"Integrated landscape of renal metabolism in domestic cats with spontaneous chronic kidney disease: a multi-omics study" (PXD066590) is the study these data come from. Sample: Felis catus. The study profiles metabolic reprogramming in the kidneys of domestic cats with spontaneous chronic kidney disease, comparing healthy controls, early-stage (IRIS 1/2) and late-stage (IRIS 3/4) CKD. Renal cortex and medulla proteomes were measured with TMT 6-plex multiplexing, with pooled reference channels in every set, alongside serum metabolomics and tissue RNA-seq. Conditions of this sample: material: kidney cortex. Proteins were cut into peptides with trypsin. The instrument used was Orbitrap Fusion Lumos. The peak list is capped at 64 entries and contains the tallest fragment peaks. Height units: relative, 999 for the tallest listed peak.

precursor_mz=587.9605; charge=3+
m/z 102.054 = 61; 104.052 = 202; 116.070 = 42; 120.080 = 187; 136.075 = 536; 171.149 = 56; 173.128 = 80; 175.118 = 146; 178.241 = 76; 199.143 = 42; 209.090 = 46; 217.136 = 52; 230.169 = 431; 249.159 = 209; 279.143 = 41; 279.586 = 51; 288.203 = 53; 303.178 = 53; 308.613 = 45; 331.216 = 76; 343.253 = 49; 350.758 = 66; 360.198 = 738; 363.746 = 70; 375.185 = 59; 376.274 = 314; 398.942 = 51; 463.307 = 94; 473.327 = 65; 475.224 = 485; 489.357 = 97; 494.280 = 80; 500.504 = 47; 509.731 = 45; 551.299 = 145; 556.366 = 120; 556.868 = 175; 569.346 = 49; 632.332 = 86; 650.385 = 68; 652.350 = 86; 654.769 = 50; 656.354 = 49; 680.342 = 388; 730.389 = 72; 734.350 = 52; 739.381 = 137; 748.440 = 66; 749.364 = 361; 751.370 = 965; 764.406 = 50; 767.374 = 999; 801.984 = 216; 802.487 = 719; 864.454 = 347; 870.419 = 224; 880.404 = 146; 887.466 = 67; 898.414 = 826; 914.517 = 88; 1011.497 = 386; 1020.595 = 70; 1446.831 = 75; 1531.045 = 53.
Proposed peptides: {"[TMT6plex]-TYGESMLYLDGQR": "almost certain, 99%"}
Monoisotopic mass: 1760.8606 Da
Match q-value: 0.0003
From protein: HotDog ACOT-type domain-containing protein (ACOT9, A0ABI7VY20)
Position in protein: 418-430
Organism: Felis catus
Marked peaks:
m/z 102.054 = 61 E immonium; 104.052 = 202 M immonium; 116.070 = 42 ?; 120.080 = 187 ?; 136.075 = 536 Y immonium; 171.149 = 56 ?; 173.128 = 80 ?; 175.118 = 146 y1; 178.241 = 76 ?; 199.143 = 42 ?; 209.090 = 46 ?; 217.136 = 52 ?; 230.169 = 431 cleaved tag; 249.159 = 209 ?; 279.143 = 41 ?; 279.586 = 51 ?; 288.203 = 53 ?; 303.178 = 53 y2; 308.613 = 45 ?; 331.216 = 76 b1; 343.253 = 49 ?; 350.758 = 66 ?; 360.198 = 738 y3; 363.746 = 70 ?; 375.185 = 59 ?; 376.274 = 314 ?; 398.942 = 51 ?; 463.307 = 94 ?; 473.327 = 65 ?; 475.224 = 485 y4; 489.357 = 97 ?; 494.280 = 80 b2; 500.504 = 47 ?; 509.731 = 45 ?; 551.299 = 145 b3; 556.366 = 120 ?; 556.868 = 175 ?; 569.346 = 49 ?; 632.332 = 86 ?; 650.385 = 68 ?; 652.350 = 86 a4; 654.769 = 50 ?; 656.354 = 49 ?; 680.342 = 388 b4; 730.389 = 72 ?; 734.350 = 52 y6-NH3; 739.381 = 137 a5; 748.440 = 66 ?; 749.364 = 361 b5-H2O; 751.370 = 965 y6; 764.406 = 50 ?; 767.374 = 999 b5; 801.984 = 216 ?; 802.487 = 719 ?; 864.454 = 347 y7; 870.419 = 224 a6; 880.404 = 146 b6-H2O; 887.466 = 67 ?; 898.414 = 826 b6; 914.517 = 88 ?; 1011.497 = 386 b7; 1020.595 = 70 ?; 1446.831 = 75 ?; 1531.045 = 53 ?.